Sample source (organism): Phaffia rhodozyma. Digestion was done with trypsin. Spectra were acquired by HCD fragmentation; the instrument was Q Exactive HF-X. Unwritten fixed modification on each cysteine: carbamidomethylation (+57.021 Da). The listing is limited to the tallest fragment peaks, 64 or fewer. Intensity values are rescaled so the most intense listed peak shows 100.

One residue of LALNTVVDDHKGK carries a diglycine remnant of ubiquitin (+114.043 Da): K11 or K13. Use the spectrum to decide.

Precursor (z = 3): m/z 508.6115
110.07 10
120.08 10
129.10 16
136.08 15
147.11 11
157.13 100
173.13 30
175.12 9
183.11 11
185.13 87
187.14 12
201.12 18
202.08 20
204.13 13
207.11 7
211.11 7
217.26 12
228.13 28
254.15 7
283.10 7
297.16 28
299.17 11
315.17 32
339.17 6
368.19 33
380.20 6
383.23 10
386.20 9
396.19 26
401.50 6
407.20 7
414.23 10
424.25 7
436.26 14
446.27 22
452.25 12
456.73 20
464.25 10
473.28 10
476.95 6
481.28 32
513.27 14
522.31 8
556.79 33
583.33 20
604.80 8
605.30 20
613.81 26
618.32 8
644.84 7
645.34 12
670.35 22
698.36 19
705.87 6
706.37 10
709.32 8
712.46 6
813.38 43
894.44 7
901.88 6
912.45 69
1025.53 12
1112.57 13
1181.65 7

Modification site K11, peptide LALNTVVDDHK[+114.0429]GK. The ion evidence from y1 at 147.11 and y2 at 204.13 matches a modified K11 and not a modification on K13.

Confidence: high, 99%
Assigned peaks:
147.11,y1
204.13,y2
446.27,y3
583.33,y4
698.36,y5
813.38,y6
407.20,y6++
912.45,y7
456.73,y7++
1112.57,y9
556.79,y9++
613.81,y10++
670.35,y11++
705.87,y12++
185.13,b2
129.10,y1-H2O
894.44,y7-H2O
604.80,y10-H2O++
605.30,y10-NH3++
157.13,a2
173.13,internal-TV-CO
183.11,internal-TV-H2O
201.12,internal-TV
228.13,internal-LN
297.16,internal-NTV-H2O
299.17,internal-ALN
315.17,internal-NTV
380.20,internal-HK[+114.0429]
414.23,internal-NTVV
110.07,immonium H
706.37,y12++ iso1